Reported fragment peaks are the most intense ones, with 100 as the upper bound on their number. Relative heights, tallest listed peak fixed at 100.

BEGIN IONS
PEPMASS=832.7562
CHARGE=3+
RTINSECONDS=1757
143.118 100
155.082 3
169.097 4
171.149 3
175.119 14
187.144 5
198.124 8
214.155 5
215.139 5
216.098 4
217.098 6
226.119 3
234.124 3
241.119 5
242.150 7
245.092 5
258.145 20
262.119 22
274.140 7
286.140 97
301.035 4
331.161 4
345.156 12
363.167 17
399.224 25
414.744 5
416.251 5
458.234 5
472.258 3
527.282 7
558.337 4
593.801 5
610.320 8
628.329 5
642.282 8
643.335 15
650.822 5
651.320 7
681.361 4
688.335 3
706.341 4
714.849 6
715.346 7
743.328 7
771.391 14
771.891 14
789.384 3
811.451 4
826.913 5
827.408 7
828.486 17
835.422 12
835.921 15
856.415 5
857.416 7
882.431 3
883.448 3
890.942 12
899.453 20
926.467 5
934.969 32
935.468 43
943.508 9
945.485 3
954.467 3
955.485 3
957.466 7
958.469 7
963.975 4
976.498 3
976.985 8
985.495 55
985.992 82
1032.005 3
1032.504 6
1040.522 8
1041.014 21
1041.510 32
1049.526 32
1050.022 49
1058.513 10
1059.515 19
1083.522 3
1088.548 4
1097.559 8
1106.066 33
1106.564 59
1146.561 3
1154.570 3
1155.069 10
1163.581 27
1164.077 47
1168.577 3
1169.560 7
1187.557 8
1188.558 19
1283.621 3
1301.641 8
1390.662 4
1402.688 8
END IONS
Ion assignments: 175.119 y(1)+; 558.337 y(5)+; 828.486 y(7)+; 414.744 y(7)++; 943.508 y(8)+; 472.258 y(8)++; 593.801 y(10)++; 650.822 y(11)++; 714.849 y(12)++; 771.391 y(13)++; 835.422 y(14)++; 899.453 y(15)++; 934.969 y(16)++; 985.495 y(17)++; 1049.526 y(18)++; 1106.066 y(19)++; 1163.581 y(20)++; 286.140 b(2)+; 399.224 b(3)+; 527.282 b(4)+; 628.329 b(5)+; 955.485 b(8)+; 811.451 y(7)-NH3+; 1040.522 y(9)-H2O+; 1041.510 y(9)-NH3+; 1168.577 y(10)-H2O+; 1169.560 y(10)-NH3+; 1283.621 y(11)-NH3+; 706.341 y(12)-NH3++; 826.913 y(14)-NH3++; 890.942 y(15)-NH3++; 976.498 y(17)-H2O++; 976.985 y(17)-NH3++; 1041.014 y(18)-NH3++; 1097.559 y(19)-NH3++; 1154.570 y(20)-H2O++; 1155.069 y(20)-NH3++; 610.320 b(5)-H2O+; 681.361 b(6)-H2O+; 143.118 a(1)+; 258.145 a(2)+; 214.155 int LQ-CO; 242.150 int LQ; 651.320 y(11)++ 13C; 715.346 y(12)++ 13C; 771.891 y(13)++ 13C; 827.408 y(14)-NH3++ 13C; 835.921 y(14)++ 13C; 935.468 y(16)++ 13C; 985.992 y(17)++ 13C; 1050.022 y(18)++ 13C; 1106.564 y(19)++ 13C; 1164.077 y(20)++ 13C
Leading candidate: [+57.0215]-IDLQTAQQLQNQDDNRGNIVR
Probability correct: 0.85
Molecular formula: C101H170N36O38
Error: -0.4 ppm
Share of listed intensity explained: 77%
Bonds covered: 15 of 20
Measured neutral mass: 2495.247 Da
Residues whose order the peaks leave open: Q12-D13, N15-R16, G17-V20

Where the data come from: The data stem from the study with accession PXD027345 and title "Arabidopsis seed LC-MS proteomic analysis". Sample: Arabidopsis thaliana. Sample details: strain: Columbia-0; material: germinating seeds; genotype: wild type; extract: total protein, chloroform/methanol precipitation, tryptic digest. Cleavage enzyme: trypsin. The spectra come from Q Exactive HF, and fragmentation was by HCD.